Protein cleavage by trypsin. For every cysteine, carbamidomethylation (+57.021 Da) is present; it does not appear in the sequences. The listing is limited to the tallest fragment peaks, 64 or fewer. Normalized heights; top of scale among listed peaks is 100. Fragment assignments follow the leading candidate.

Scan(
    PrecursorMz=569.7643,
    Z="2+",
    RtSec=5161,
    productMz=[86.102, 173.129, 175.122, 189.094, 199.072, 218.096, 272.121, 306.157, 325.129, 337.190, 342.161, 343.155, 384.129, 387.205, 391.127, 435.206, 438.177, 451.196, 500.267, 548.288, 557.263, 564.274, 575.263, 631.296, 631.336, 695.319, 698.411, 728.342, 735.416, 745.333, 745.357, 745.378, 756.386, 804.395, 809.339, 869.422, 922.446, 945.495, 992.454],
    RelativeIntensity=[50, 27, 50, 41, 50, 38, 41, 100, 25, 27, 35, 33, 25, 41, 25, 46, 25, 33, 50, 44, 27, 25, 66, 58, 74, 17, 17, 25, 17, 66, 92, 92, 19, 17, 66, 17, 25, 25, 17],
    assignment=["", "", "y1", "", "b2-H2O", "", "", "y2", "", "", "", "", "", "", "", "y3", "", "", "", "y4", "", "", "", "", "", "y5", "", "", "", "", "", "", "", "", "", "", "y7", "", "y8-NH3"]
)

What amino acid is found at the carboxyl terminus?
R, arginine.

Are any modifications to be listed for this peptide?
Yes, the peptide has oxidation on M5.

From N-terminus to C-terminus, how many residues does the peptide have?
Its length is 9 residues.

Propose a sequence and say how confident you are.
ESLNM(+15.99)IEMR (prob. 98%)